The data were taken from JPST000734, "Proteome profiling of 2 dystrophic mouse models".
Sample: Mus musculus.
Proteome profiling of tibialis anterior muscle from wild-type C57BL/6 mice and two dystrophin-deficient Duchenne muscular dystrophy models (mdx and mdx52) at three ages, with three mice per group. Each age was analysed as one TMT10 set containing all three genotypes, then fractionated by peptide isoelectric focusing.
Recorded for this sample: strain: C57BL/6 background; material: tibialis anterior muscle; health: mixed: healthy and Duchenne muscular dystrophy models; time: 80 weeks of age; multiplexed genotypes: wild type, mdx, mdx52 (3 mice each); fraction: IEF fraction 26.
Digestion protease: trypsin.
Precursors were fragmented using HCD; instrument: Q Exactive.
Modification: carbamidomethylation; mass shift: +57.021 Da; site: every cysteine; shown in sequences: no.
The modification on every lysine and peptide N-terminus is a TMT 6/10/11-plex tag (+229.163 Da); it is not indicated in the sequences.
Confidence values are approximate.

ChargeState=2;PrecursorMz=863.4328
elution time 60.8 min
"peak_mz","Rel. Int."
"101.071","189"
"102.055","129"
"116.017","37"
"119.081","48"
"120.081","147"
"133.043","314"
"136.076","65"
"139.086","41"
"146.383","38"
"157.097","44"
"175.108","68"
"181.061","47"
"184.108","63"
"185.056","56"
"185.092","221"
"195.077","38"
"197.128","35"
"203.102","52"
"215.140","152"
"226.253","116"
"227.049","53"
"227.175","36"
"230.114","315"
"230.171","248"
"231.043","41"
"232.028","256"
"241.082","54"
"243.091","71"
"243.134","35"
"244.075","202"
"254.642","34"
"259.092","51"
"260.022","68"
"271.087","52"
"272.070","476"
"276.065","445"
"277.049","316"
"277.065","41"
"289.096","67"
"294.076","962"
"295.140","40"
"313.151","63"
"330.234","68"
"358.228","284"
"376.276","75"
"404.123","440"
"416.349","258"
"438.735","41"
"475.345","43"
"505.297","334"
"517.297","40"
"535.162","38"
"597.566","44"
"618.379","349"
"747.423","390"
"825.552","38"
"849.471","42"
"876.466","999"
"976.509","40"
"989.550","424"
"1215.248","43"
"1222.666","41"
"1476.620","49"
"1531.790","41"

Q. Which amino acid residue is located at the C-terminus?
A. Residue: aspartate (D).

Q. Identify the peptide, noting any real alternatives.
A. {"QFLEELLTTQCD": "very high"}

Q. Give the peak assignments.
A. b5 (876.466), y2 (294.076), y2-H2O (276.065), y3-H2O (404.123), b6 (989.550), b4 (747.423), b3 (618.379), b2 (505.297), internal-TQ (230.114), immonium C(cam) (133.043), b1 (358.228), whole tag (230.171), internal-TT-H2O (185.092), immonium Q (101.071), internal-LT (215.140), immonium F (120.081), immonium E (102.055), internal-TT-CO (175.108), a1 (330.234), internal-QC (289.096), internal-EE-H2O (241.082), internal-TT (203.102), internal-EE (259.092), internal-LL (227.175), internal-LT-H2O (197.128), internal-LE (243.134)

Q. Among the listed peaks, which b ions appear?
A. b1, b2, b3, b4, b5 and b6.

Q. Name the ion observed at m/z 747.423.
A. m/z 747.423 is b4: the first 4 residues (QFLE), charge 1+.